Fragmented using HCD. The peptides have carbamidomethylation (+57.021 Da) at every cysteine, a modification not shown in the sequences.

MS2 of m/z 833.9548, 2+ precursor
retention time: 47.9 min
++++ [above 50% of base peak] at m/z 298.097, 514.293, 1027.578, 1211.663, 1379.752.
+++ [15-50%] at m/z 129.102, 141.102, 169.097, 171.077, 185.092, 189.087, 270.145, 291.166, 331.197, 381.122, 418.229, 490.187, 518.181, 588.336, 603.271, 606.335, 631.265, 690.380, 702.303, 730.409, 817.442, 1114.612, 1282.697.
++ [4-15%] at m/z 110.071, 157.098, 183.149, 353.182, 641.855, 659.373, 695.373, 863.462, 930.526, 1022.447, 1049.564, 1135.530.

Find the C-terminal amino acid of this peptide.
Lysine, symbol K.

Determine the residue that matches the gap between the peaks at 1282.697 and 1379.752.
The interval measures 97.055 and matches proline (P), residue mass 97.053.

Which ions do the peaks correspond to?
y3 +PSK (331.197), y4 +S (418.229), y6 +AV (588.336), y7 +A (659.373), y8 +A (730.409), y9 +S (817.442), y10 +L (930.526), y11 +P (1027.578), y11²⁺ (514.293), y12 +S (1114.612), y13 +P (1211.663), y13²⁺ (606.335), y14 +A (1282.697), y14²⁺ (641.855), y15 +P (1379.752), y15²⁺ (690.380), b2 +ST (189.087), y1-H2O (129.102), b2-H2O (171.077), b3-H2O (270.145), internal PA-CO (141.102), internal PS-CO (157.098), internal PA (169.097), internal PS (185.092), internal PAPS (353.182)

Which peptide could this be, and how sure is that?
{"STVPAPSPLSAAAVSPSK": "confident"}

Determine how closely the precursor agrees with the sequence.
The m/z should be 833.9542 in theory, so the error is +0.8 ppm.